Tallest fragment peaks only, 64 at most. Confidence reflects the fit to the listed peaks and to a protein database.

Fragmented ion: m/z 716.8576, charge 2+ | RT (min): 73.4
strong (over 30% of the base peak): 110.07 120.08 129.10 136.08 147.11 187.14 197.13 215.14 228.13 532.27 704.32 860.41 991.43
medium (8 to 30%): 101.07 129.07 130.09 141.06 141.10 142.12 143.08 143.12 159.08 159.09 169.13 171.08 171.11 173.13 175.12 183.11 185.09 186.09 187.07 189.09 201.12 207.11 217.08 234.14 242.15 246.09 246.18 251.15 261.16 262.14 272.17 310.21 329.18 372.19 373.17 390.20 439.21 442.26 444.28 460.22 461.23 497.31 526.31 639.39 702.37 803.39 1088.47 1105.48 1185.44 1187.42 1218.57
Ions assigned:
147.11	y1
262.14	y2
390.20	y3
461.23	y4
532.27	y5
704.32	y7
803.39	y8
860.41	y9
1105.48	y11
1218.57	y12
215.14	b2
442.26	b4
129.10	y1-H2O
130.09	y1-NH3
372.19	y3-H2O
373.17	y3-NH3
1088.47	y11-NH3
197.13	b2-H2O
310.21	b3-H2O
187.14	a2
143.08	internal AA
159.08	internal DA-CO
187.07	internal DA
228.13	internal LN
246.09	internal NM
329.18	internal TLN
460.22	internal TLNM
101.07	Q immonium
Best candidate: ITLNMGVGDAAQDK
Posterior probability: 0.99
Modified residues: none; Precursor mass error: -1.5 ppm; Intensity explained: 61%; Cleavages seen: 11 of 13; Precursor neutral mass: 1431.701 Da; Residues whose order the peaks leave open: I1-T2, G8-D9

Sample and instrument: Protease for the digest: trypsin. The spectra come from Q Exactive, and fragmentation was by HCD.